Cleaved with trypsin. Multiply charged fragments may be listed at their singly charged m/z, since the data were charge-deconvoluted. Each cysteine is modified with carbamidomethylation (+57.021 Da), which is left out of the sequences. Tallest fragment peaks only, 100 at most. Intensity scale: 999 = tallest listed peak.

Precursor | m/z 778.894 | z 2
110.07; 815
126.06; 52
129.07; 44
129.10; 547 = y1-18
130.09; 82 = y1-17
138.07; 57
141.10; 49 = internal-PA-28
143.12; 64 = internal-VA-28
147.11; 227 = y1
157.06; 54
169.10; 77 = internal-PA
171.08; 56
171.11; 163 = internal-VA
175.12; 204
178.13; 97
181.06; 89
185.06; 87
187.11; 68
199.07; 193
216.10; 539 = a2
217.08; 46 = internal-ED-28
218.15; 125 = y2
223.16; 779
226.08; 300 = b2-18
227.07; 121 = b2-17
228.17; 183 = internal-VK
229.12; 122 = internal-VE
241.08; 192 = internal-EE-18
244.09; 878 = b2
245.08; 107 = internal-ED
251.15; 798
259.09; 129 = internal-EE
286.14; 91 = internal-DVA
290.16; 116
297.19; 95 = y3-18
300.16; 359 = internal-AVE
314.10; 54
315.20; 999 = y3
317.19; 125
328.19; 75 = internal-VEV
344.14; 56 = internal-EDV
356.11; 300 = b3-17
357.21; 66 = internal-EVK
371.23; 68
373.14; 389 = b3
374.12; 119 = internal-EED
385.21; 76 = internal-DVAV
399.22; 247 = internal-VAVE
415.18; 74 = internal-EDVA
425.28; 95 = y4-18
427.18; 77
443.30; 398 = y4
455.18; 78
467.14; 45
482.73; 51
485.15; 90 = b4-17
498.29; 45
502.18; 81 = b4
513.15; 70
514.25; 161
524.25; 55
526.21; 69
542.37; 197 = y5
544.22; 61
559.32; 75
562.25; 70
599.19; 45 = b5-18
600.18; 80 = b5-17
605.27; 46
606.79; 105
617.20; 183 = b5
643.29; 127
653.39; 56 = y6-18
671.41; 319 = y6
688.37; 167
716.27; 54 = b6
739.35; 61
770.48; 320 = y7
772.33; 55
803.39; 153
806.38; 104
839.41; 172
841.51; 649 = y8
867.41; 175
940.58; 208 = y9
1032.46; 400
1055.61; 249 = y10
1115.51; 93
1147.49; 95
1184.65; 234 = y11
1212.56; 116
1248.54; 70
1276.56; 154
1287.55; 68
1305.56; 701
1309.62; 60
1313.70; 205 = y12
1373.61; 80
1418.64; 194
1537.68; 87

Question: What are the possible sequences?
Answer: NEEEDVAVEVKPAK - 99%